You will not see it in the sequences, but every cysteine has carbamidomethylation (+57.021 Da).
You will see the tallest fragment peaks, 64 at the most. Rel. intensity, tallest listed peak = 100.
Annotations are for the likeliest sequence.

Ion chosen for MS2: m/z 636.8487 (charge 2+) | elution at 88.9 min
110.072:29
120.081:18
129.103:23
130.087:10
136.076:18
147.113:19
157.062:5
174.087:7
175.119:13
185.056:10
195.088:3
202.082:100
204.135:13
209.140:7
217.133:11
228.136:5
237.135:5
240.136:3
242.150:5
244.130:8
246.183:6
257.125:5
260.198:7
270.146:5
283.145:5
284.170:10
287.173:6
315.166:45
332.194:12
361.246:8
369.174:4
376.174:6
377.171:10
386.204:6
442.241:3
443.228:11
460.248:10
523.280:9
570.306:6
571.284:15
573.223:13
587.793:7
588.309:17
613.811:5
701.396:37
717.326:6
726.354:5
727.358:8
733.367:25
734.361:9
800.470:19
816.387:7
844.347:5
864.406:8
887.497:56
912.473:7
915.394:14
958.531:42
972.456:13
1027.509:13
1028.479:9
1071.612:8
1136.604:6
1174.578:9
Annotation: 147.113 = y1+, 204.135 = y2+, 332.194 = y3+, 460.248 = y4+, 588.309 = y5+, 701.396 = y6+, 800.470 = y7+, 887.497 = y8+, 958.531 = y9+, 1071.612 = y10+, 202.082 = b2+, 315.166 = b3+, 386.204 = b4+, 129.103 = y1-H2O+, 130.087 = y1-NH3+, 442.241 = y4-H2O+, 443.228 = y4-NH3+, 571.284 = y5-NH3+, 185.056 = b2-NH3+, 369.174 = b4-NH3+, 174.087 = a2+, 287.173 = a3+, 228.136 = int. NL, 242.150 = int. LQ, 257.125 = int. QQ
What it could be:
1. SNLASVLQQQGK	very strong, 99%
Modified residues: none | Backbone bonds with an ion: 10 of 11 | Measured neutral mass: 1271.683 Da | Order taken from the database: S1-N2

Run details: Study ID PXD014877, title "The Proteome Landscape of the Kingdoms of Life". Sample details: organism: Gallus gallus; fraction: high-pH fraction 7. Protease: trypsin. Fragmentation: HCD; instrument: Q Exactive.